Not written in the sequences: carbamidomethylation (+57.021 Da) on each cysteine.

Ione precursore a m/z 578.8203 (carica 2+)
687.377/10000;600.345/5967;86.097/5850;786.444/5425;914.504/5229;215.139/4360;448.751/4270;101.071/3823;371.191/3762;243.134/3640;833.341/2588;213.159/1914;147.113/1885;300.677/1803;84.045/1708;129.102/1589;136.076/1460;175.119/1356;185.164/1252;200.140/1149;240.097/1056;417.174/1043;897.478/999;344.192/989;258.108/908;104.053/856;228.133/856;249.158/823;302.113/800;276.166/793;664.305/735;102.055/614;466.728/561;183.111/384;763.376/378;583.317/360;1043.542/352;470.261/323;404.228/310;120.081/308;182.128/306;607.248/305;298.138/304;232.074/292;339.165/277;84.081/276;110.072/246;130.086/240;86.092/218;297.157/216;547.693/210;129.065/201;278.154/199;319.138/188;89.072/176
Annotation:
ion	m/z
y1 +R	175.119
y2 +T	276.166
y5 +PNL	600.345
y5^2	300.677
y6 +S	687.377
y6^2	344.192
y7 +V	786.444
y8 +Q	914.504
y9 +E	1043.542
b2 +LE	243.134
b3 +Q	371.191
b4 +V	470.261
y5-17	583.317
y8-17	897.478
y8-18^2	448.751
a2	215.139
int. QV-28	200.140
int. QV	228.133
int. EQ-18	240.097
int. EQ	258.108
imm(E-18)	84.045
imm(L/I)	86.097
imm(Q)	101.071
imm(E)	102.055
Best match: LEQVSPNLTR - confident, 99%
Formula: C49H85N15O17
Calculated mass: 1155.6248 Da
Mass error: +1.1 ppm
Explained intensity: 76%
Bonds covered: 7 of 9
Organism: Nezara viridula
Order not fixed by the main ion series: P6-L8

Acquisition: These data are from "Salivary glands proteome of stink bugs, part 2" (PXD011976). The material is from Nezara viridula. Conditions of this sample: material: salivary glands; sex and stage: mature female; extract: soluble protein extract, trypsin digest. The proteins had been digested by trypsin. Mass spectrometer: Q Exactive Plus.